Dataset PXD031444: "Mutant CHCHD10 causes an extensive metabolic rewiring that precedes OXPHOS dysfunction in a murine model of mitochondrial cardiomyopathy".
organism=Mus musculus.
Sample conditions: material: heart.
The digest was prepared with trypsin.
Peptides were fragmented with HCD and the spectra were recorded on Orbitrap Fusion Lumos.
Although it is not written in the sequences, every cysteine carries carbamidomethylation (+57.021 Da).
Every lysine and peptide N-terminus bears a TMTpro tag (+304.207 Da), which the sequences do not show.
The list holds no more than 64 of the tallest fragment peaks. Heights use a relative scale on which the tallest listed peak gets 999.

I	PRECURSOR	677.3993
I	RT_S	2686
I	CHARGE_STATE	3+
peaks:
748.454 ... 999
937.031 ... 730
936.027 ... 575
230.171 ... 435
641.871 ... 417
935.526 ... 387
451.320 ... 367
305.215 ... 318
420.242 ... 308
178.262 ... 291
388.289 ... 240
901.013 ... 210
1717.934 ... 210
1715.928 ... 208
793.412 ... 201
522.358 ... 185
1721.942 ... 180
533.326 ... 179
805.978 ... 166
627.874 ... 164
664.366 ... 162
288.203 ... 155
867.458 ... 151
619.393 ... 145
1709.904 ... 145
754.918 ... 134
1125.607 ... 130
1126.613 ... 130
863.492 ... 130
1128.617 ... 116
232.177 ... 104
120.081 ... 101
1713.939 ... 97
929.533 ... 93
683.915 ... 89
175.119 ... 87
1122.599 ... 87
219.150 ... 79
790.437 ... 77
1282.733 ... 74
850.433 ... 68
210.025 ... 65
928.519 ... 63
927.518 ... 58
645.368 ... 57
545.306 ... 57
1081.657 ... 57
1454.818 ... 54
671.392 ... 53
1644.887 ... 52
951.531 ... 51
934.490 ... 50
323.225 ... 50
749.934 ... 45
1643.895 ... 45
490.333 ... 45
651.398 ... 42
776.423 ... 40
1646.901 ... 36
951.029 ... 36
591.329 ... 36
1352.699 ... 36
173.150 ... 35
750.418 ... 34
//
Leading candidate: DLMEGKPEAK
ID confidence: almost certain, 99%
Elemental formula: C71[13C]21H155N15[15N]6O26S; Calculated mass: 2029.1699 Da; Error: +3.0 ppm; Cleavages seen: 9 of 9; Source protein: Cytochrome c oxidase assembly protein COX19 (Cox19, Q8K0C8); Protein's organism: Mus musculus; Observed mass: 2029.176 Da
Ion assignments:
y1 451.320
y2 522.358
y3 651.398
y4 748.454
y6++ 619.393
y7++ 683.915
y9++ 805.978
b1 420.242
b2 533.326
b3 664.366
b4 793.412
b5 850.433
b6 1282.733
b6++ 641.871
b8++ 754.918
b9++ 790.437
precursor-H2O+++ 671.392
internal MEGK 750.418
cleaved tag 305.215